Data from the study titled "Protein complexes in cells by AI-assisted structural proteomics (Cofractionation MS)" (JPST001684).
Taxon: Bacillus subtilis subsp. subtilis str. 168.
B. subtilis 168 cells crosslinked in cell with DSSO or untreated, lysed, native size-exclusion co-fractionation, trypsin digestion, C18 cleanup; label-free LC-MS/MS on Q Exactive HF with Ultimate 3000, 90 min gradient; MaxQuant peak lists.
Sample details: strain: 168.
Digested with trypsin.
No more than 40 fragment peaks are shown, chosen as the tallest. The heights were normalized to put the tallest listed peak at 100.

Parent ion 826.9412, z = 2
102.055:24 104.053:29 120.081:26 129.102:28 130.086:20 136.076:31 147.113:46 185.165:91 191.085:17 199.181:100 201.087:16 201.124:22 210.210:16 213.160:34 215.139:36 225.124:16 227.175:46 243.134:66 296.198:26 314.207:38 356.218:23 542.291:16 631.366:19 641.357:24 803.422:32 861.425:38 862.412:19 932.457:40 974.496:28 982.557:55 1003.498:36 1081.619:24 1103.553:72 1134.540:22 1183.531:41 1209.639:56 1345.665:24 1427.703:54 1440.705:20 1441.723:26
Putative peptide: LVDDEVEIVVQLN(-nh3)GK (long shot, 30%) or LVDDEVEIVVQ(-nh3)LNGK (long shot, 5%) or something else (likely, 65%)
Neutral mass: 1651.868 Da
What each peak is, taking the likeliest candidate:
  185.165 a2
  982.557 y9
  147.113 y1
  213.160 b2
  129.102 y1-H2O
  1081.619 y10
  102.055 E immonium
  641.357 y6
  1440.705 y13
  130.086 y1-NH3
  542.291 y5